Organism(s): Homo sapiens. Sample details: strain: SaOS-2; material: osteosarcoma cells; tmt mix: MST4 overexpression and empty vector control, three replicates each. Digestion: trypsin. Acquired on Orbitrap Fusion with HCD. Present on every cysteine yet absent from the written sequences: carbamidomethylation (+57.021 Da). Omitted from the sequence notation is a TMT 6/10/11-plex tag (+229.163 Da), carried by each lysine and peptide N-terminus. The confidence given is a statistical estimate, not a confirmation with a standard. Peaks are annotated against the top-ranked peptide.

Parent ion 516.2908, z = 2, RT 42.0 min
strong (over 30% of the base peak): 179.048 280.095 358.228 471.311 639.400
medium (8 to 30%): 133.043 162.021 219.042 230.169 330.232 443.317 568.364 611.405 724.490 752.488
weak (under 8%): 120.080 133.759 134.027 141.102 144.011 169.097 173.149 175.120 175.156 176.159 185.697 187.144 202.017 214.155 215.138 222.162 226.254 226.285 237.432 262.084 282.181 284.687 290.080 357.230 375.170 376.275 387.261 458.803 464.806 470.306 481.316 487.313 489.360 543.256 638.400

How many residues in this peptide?
Peptide length = 7 residues.

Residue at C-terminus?
Cysteine, C.

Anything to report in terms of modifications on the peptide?
None.

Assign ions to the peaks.
179.048 -> y1 +C; 280.095 -> y2 +T; 358.228 -> b1 +Q; 471.311 -> b2 +I; 568.364 -> b3 +P; 639.400 -> b4 +A; 752.488 -> b5 +I; 262.084 -> y2-H2O; 375.170 -> y3-H2O; 543.256 -> y5-H2O; 330.232 -> a1; 443.317 -> a2; 611.405 -> a4; 724.490 -> a5; 141.102 -> internal PA-CO; 169.097 -> internal PA; 187.144 -> internal IT-CO; 215.138 -> internal IT; 282.181 -> internal IPA; 133.043 -> imm(C(cam)); 230.169 -> whole tag

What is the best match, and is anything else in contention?
QIPAITC
Assignment confidence: 98%

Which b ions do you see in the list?
b1, b2, b3, b4 and b5.